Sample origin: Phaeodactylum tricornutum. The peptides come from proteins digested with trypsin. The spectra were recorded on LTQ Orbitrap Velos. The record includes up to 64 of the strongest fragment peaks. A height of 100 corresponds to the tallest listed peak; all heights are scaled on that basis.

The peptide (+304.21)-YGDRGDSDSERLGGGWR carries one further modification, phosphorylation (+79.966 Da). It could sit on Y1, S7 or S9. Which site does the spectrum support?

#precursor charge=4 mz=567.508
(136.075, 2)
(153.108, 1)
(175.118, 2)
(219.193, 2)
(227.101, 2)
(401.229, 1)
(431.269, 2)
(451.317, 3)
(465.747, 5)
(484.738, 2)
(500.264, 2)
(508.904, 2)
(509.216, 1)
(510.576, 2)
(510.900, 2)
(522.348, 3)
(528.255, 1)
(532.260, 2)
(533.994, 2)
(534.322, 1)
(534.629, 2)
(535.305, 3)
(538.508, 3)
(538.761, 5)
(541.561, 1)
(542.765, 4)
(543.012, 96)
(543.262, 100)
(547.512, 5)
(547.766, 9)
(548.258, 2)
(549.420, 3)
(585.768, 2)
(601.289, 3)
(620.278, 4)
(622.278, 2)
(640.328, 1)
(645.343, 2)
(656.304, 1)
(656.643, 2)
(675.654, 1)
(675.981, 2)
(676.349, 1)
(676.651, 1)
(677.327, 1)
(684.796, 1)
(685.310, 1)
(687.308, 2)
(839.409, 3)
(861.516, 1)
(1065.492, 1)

With the modification at S9, the peptide reads (+304.21)-YGDRGDSDS(+79.97)ERLGGGWR. S9 fits b7^2+ at 528.255 and b8^2+ at 585.768; the alternative, S7, fails to. Modification at S9 explains b6^2+ at 484.738, b8^2+ at 585.768 and b3 at 640.328; modification at Y1 does not.

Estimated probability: 0.99
Peak labels: 175.118 -> y1 | 532.260 -> y5 | 645.343 -> y6 | 401.229 -> y7^2+ | 465.747 -> y8^2+ | 640.328 -> b3 | 484.738 -> b6^2+ | 528.255 -> b7^2+ | 585.768 -> b8^2+ | 541.561 -> b11^3+ | 601.289 -> y11-98^2+ | 687.308 -> y13-98^2+ | 620.278 -> b9-98^2+ | 684.796 -> b10-98^2+ | 543.012 -> prec-98^4+ | 136.075 -> immonium Y | 543.262 -> prec-98^4+ isotope